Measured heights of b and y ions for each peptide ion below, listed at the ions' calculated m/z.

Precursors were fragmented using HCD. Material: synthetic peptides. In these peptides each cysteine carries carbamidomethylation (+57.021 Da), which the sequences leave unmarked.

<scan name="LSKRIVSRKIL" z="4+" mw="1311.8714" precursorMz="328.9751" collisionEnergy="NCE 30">
<mz>132.102 201.123 245.186 356.905 371.592 394.600 400.603 470.806 485.319 492.837 534.854 556.885 616.414 715.482 828.567</mz>
<intensity>3635 324 258 1342 599 1198 10000 801 660 1295 3169 1558 1743 714 325</intensity>
<ann>"y1" "b2" "y2" "b9+++" "y9+++" "b10+++" "y10+++" "b8++" "b4" "y8++" "b9++" "y9++" "y5" "y6" "y7"</ann>
</scan>

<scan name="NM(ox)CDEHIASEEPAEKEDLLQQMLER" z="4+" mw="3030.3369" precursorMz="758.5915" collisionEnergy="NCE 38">
<mz>175.119 262.086 304.162 402.126 417.246 537.143 548.286 666.186 676.345 701.872 766.393 801.911 803.245 804.403 850.438 916.329 917.487 987.366 1030.571 1058.515 1145.598 1274.641 1402.736 1699.868</mz>
<intensity>8364 3740 2271 2517 4963 1273 6504 1299 8364 1500 1022 834 2566 10000 4563 784 5283 789 3716 1014 5171 4556 1738 876</intensity>
<ann>"y1" "b2" "y2" "b6++" "y3" "b4" "y4" "b5" "y5" "y11++" "y12++" "y13++" "b6" "y6" "y14++" "b7" "y7" "b8" "y8" "y18++" "y9" "y10" "y11" "y14"</ann>
</scan>

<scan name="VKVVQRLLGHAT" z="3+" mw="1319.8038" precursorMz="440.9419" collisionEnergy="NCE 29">
<mz>120.066 191.103 228.171 327.239 328.162 355.737 384.230 385.183 412.279 426.307 448.259 468.821 497.793 547.327 565.861 601.380 611.375 710.467 895.511 936.635 993.657 994.579 1093.648</mz>
<intensity>1119 1318 2294 846 602 93 129 989 38 42 659 47 3254 10000 1675 160 3430 217 392 29 126 286 84</intensity>
<ann>"y1" "y2" "b2" "b3" "y3" "b6++" "y7++" "y4" "b7++" "b4" "y8++" "b8++" "y9++" "y10++" "b10++" "b11++" "y11++" "b6" "y8" "b8" "b9" "y9" "y10"</ann>
</scan>